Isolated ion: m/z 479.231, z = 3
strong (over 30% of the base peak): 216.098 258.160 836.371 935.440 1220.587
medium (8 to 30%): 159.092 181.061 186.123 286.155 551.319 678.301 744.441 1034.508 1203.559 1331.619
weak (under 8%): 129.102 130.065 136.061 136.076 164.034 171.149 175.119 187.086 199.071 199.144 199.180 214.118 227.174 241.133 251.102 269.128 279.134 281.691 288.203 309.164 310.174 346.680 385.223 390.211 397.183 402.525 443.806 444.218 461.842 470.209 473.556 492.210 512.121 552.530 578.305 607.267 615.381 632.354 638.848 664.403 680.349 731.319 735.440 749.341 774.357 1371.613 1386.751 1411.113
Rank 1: SQWVVSAAHC[Carbamidomethyl]YK
Chance of being right: 99%
Mods: carbamidomethylation on C10; Elemental formula: C64H94N18O18S; Calculated monoisotopic mass: 1434.6714 Da; Share of listed intensity explained: 76%; Backbone bonds with an ion: 9 of 11; Cleavage: one end was not made by the enzyme; Residues whose order the peaks leave open: S1-Q2, Y11-K12
Assigned peaks: 129.102 y1-H2O+, 136.076 Imm-Y, 159.092 Imm-W, 171.149 int(VV-CO), 199.071 b2-NH3+, 199.144 int(VV), 216.098 b2+, 258.160 int(WV-CO), 286.155 int(WV), 310.174 y2+, 385.223 int(WVV), 470.209 y3+, 473.556 precursor-NH3+++, 607.267 y4+, 678.301 y5+, 749.341 y6+, 836.371 y7+, 935.440 y8+, 1034.508 y9+, 1203.559 y10-NH3+, 1220.587 y10+, 1331.619 y11-NH3+

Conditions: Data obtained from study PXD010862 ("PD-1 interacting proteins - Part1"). Organism(s): Mus musculus. Conditions of this sample: material: CD4+ effector T cells; extract: Strep-Tactin affinity purification of PD-1 complexes. Digestion was done with trypsin. MS instrument: Orbitrap Fusion Lumos. Fragment m/z values are singly charged equivalents where a charge could be assigned, and as recorded otherwise.